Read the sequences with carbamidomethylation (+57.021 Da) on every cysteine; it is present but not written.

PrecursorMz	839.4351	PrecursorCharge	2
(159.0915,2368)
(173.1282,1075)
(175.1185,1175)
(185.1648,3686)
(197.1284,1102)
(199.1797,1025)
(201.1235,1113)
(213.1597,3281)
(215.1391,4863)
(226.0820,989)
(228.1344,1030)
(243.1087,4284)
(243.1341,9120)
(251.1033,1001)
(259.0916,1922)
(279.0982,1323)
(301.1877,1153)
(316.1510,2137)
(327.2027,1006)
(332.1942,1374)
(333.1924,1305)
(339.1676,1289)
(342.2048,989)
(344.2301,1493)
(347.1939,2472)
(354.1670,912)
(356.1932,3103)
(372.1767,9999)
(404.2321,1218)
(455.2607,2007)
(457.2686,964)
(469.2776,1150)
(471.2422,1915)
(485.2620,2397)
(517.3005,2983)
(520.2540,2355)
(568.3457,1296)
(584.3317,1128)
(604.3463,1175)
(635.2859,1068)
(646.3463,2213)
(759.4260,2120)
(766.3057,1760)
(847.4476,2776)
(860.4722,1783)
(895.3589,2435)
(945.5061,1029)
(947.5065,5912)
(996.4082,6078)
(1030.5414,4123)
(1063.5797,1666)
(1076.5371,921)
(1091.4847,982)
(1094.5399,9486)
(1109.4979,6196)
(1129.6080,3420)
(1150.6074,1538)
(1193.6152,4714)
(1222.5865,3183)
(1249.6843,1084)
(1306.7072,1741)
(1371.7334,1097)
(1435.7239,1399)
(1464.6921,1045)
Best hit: IEELVM(ox)STLEGLAEK, 0.99
Elemental formula: C72H124N16O27S
Explained intensity: 54%
Bonds covered: 10 of 14
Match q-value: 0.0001
Precursor neutral mass: 1676.856 Da
Residues the ladder does not order: I1-E2, G11-L12, A13-K15
Explained peaks: {"372.18": "b3", "1094.54": "y10", "243.13": "b2", "947.51": "y9", "215.14": "a2", "1193.62": "y11", "1030.54": "y10-CH4SO", "185.16": "int LV-CO", "1129.61": "y11-CH4SO", "213.16": "int LV", "517.30": "y5", "347.19": "y3", "485.26": "b4", "646.35": "y6", "759.43": "y7", "259.09": "int EE", "860.47": "y8", "1306.71": "y12", "1435.72": "y13", "584.33": "b5", "1371.73": "y13-CH4SO", "342.20": "int ELV", "457.27": "a4", "1076.54": "y10-H2O", "354.17": "b3-H2O"}
Another precursor seems to contribute: SDIIVSPSILSANFSK/2 at m/z 839.46, with b3 316.15, y10 1063.58, y11 1150.61, y12 1249.68

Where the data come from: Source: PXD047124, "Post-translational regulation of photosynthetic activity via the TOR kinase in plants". The sample was sourced from Nicotiana benthamiana. The proteins underwent trypsin digestion. The spectra come from Q Exactive, and fragmentation was by HCD.